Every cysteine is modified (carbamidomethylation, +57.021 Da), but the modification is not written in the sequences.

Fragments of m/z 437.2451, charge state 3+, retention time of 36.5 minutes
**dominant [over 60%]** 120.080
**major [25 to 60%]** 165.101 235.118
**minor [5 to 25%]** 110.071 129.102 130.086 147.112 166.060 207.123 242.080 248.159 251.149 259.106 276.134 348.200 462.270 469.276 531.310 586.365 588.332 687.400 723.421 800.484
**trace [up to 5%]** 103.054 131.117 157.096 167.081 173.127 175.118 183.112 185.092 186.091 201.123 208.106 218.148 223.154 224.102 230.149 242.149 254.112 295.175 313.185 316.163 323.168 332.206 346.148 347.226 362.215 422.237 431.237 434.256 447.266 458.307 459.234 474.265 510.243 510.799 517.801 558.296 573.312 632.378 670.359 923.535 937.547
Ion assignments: {"147.112": "y1", "248.159": "y2", "347.226": "y3", "434.256": "y4", "531.310": "y5", "588.332": "y6", "687.400": "y7", "800.484": "y8", "937.547": "y9", "469.276": "y9^2", "313.185": "y9^3", "517.801": "y10^2", "276.134": "b2", "510.243": "b4", "129.102": "y1-H2O", "130.086": "y1-NH3", "230.149": "y2-H2O", "259.106": "b2-NH3", "573.312": "b11-H2O^2", "431.237": "parent-H2O^3", "157.096": "int. VG", "167.081": "int. PS-H2O", "185.092": "int. PS", "207.123": "int. PH-CO", "223.154": "int. HL-CO", "235.118": "int. PH", "251.149": "int. HL", "348.200": "int. PHL", "447.266": "int. PHLV", "110.071": "H immonium", "120.080": "F immonium"}
Best hit: FQPHLVGPSVTK 0.99
Share of listed intensity explained: 69%
Neutral mass: 1308.713 Da
Order not shown by the fragments: F1-Q2
Further peaks fit a co-eluting peptide: LSSPSLHQALVR, charge 3, m/z 436.58; its peaks: y1 175.118, b2 201.123, y4 458.307, y5 586.365, y6 723.421, y8 923.535

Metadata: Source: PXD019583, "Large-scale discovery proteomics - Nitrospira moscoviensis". The sample analysed here came from Nitrospira moscoviensis. Conditions of this sample: run type: fraction series; strain: M-1; genome: NZ_CP011801.1; material: cells; medium: NOB mineral salts medium with nitrite; setting: membrane bioreactor, steady state; extract: soluble protein fraction, high pH reversed-phase fractionated; fraction: high pH fraction 6. Digestion was done with trypsin. Instrument of acquisition: Q Exactive.